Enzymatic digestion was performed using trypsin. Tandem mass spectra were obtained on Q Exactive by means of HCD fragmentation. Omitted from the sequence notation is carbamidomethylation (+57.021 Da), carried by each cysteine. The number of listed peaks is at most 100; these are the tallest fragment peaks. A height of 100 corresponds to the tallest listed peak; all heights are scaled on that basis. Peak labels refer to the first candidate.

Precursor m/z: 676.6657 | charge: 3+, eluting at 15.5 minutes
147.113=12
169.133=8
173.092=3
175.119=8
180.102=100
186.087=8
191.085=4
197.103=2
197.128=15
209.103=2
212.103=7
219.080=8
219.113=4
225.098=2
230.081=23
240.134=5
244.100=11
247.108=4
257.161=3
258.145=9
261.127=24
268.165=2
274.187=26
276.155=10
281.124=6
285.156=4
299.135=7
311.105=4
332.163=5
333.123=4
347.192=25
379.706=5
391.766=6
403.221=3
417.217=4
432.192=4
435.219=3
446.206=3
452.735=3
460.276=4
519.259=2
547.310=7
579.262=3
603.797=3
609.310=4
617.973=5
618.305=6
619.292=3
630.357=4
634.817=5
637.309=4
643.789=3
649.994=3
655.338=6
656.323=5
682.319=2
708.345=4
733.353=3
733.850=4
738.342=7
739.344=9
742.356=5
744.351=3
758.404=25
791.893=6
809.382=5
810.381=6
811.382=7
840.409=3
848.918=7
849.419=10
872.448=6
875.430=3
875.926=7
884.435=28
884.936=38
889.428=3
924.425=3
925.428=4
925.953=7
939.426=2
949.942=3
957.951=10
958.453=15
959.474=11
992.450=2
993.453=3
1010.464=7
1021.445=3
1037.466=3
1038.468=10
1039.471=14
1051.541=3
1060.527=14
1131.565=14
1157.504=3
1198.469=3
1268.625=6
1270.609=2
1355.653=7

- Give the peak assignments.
  y1 +K 147.113
y2 +Q[Deamidated] 276.155
y3 +A 347.192
y4 +I 460.276
y5 +S 547.310
y7 +PN 758.404
y7^2 379.706
y8 +N 872.448
y9 +S 959.474
y10 +T 1060.527
y11 +A 1131.565
y12 +H 1268.625
y12^2 634.817
y13 +S 1355.653
y14^2 +Q 742.356
y15^2 +V 791.893
y16^2 +N 848.918
y17^2 +A 884.435
y18^2 +M[Oxidation] 957.951
b2 +IM[Oxidation] 261.127
b3 +A 332.163
b4 +N 446.206
y2-H2O 258.145
y14-H2O^2 733.353
y14-NH3^2 733.850
y16-NH3^2 840.409
y17-H2O^2 875.430
y17-NH3^2 875.926
y18-CH4SO^2 925.953
b2-CH4SO 197.128
b3-CH4SO 268.165
int. SNP-H2O 281.124
int. ANV 285.156
int. SNP 299.135
int. M[Oxidation]AN 333.123
int. M[Oxidation]ANV 432.192
y16^2 M+1 849.419
y17^2 M+1 884.936
y18^2 M+1 958.453

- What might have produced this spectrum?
    IM[Oxidation]ANVQSHATSNPNSIAQ[Deamidated]K | 99%

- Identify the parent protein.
  Aminotransferase (Cthe_0755, A3DDG1, Acetivibrio thermocellus), residues 258 to 276.

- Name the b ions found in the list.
  b2, b3 and b4.